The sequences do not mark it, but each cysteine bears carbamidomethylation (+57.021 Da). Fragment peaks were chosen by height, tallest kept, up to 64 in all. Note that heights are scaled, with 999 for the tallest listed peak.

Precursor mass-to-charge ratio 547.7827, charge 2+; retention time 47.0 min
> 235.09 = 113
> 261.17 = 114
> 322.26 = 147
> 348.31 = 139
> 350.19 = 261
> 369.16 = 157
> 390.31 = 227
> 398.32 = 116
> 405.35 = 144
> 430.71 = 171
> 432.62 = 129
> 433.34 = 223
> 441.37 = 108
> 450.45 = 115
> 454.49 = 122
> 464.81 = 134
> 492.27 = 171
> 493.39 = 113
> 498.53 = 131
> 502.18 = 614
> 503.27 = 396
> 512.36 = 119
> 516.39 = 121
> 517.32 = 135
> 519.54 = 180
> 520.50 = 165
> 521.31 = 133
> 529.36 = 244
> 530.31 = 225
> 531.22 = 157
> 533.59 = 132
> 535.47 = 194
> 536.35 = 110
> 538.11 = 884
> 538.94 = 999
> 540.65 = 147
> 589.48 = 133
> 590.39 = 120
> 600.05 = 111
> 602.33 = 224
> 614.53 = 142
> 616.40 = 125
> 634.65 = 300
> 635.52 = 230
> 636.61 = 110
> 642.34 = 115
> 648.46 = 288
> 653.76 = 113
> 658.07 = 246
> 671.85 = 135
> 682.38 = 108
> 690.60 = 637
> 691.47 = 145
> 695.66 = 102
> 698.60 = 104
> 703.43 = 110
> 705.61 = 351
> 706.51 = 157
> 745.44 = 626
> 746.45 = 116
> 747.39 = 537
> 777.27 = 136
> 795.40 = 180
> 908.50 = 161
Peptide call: FSLGYHQSR - more likely than not
Marked peaks: parent-H2O^2+ = 538.94; y5 = 690.60; y6 = 747.39; b6 = 705.61; y3 = 390.31; b6 13C = 706.51; y5 13C = 691.47; b4 = 405.35; b3 = 348.31; b2 = 235.09

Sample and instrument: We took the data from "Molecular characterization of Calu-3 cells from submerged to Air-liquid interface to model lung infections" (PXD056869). Sample source (organism): Homo sapiens. Sample details: strain: Calu-3; material: lung epithelial cells. Digestion enzyme: trypsin. For these measurements the instrument was LTQ Orbitrap Velos and fragmentation was done by CID. Fragments were measured at unit resolution, so match them within 0.5 m/z.